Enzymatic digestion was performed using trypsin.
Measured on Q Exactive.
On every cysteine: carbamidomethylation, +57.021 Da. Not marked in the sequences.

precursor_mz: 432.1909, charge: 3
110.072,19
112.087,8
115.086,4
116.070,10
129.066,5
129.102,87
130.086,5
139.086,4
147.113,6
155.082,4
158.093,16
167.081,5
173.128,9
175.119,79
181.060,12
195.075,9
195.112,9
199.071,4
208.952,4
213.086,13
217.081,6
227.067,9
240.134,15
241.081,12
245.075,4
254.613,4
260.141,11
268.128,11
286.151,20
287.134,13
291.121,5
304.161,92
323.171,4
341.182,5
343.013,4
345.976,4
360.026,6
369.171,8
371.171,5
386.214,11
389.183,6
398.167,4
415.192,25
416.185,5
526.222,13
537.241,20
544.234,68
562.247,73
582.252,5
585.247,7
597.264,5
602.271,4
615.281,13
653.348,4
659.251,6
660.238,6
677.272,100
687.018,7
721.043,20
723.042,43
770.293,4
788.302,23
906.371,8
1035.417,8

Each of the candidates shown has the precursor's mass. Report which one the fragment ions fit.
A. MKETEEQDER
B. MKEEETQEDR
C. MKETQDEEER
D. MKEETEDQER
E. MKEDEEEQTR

C, MKETQDEEER. Matched b and y ions stand at 7 for A, 6 for B, 9 for C, 7 for D and 6 for E.

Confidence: 99%
Ion assignments: 175.12 is y1, 304.16 is y2, 562.25 is y4, 677.27 is y5, 906.37 is y7, 1035.42 is y8, 582.25 is y9++, 260.14 is b2, 389.18 is b3, 158.09 is y1-NH3, 286.15 is y2-H2O, 287.13 is y2-NH3, 415.19 is y3-H2O, 544.23 is y4-H2O, 659.25 is y5-H2O, 660.24 is y5-NH3, 788.30 is y6-NH3, 371.17 is b3-H2O, 217.08 is internal DE-CO, 227.07 is internal DE-H2O, 245.08 is internal DE, 112.09 is immonium R-NH3